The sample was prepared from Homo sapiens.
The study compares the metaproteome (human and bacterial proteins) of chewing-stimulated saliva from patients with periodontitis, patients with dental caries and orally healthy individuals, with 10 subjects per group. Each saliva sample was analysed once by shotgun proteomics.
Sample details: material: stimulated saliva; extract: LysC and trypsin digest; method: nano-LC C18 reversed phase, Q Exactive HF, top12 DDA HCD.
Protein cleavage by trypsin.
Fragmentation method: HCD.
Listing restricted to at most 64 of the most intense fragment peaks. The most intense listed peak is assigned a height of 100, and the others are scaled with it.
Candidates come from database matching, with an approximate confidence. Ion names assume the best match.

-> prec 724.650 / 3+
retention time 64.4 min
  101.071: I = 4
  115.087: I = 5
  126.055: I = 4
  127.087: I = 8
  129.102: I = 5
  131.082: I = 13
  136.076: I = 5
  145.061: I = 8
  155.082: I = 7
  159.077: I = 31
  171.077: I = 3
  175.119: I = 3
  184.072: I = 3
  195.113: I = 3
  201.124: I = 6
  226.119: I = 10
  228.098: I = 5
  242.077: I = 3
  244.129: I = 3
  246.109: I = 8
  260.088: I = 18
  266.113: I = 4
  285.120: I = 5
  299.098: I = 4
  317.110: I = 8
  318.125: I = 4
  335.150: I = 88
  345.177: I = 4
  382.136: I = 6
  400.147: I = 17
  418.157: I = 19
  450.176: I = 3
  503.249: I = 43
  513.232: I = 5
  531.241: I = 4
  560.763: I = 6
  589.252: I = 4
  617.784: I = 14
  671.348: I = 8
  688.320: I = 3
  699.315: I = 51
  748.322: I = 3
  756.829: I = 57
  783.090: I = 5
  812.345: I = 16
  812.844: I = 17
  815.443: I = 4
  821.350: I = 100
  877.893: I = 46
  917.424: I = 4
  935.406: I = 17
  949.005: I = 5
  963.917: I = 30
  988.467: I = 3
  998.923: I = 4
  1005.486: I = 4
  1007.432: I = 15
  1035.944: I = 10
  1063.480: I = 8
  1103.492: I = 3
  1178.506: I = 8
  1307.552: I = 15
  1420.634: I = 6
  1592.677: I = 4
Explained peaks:
y1	175.119
y2	335.150
y3	450.176
y8	1005.486
y8(2+)	503.249
y9(2+)	560.763
y10(2+)	617.784
y11(2+)	699.315
y12(2+)	756.829
y13(2+)	821.350
y14(2+)	877.893
y15(2+)	935.406
y16(2+)	963.917
y17(2+)	1007.432
y18(2+)	1035.944
b2	159.077
b3	246.109
b5	418.157
b6	531.241
y2-17	318.125
y4-17	589.252
y5-17	688.320
y7-17	917.424
y8-17	988.467
y9-17	1103.492
y12-17(2+)	748.322
y13-18(2+)	812.345
y13-17(2+)	812.844
y17-17(2+)	998.923
b3-18	228.098
b4-18	285.120
b5-18	400.147
b6-18	513.232
a2	131.082
int(GS)	145.061
int(SGD-18)	242.077
int(SGD)	260.088
int(GSGD)	317.110
immonium Q	101.071
immonium Y	136.076
Rank 1: TGSGDIEN[+0.9840]YNDATQVRDC[+57.0215]R [99%]
Modified residues: deamidation on N8 and carbamidomethylation on C18 | Formula: C85H134N28O37S | Monoisotopic mass: 2170.9185 Da | Bond coverage: 14 of 18 | Order not fixed by the main ion series: A12-R16